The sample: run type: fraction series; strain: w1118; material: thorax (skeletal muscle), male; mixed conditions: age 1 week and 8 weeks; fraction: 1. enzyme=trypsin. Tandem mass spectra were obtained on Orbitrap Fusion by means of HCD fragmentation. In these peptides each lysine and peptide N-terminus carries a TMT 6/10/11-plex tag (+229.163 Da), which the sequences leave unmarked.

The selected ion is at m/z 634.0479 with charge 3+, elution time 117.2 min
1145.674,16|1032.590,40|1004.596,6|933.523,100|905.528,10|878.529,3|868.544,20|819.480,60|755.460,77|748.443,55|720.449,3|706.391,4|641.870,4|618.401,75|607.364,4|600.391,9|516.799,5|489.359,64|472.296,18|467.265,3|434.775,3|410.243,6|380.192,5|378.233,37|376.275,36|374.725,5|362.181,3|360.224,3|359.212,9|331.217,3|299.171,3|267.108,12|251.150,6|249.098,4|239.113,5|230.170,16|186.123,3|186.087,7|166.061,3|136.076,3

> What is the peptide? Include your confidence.
ELYLANVIHELK
P(correct): 99%
Other candidates: none in contention

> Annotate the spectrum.
y1 (376.275), y2 (489.359), y3 (618.401), y4 (755.460), y4++ (378.233), y5 (868.544), y5++ (434.775), b1 (359.212), b2 (472.296), b4 (748.443), b5 (819.480), b6 (933.523), b7 (1032.590), b8 (1145.674), b9++ (641.870), b10++ (706.391), y3-H2O (600.391), a1 (331.217), a3 (607.364), a4 (720.449), a6 (905.528), a7 (1004.596), int. AN (186.087), int. HE-CO (239.113), int. HE-H2O (249.098), int. IH (251.150), int. HE (267.108), int. LAN (299.171), int. IHE-H2O (362.181), int. IHE (380.192), imm. Y (136.076), tag ion (230.170)

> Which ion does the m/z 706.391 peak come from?
m/z 706.391 is labelled b10++, which refers to the first 10 residues (ELYLANVIHE), charge 2+.

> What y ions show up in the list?
y1, y2, y3, y4 and y5.

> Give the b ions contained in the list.
b1, b2, b4, b5, b6, b7, b8, b9 and b10.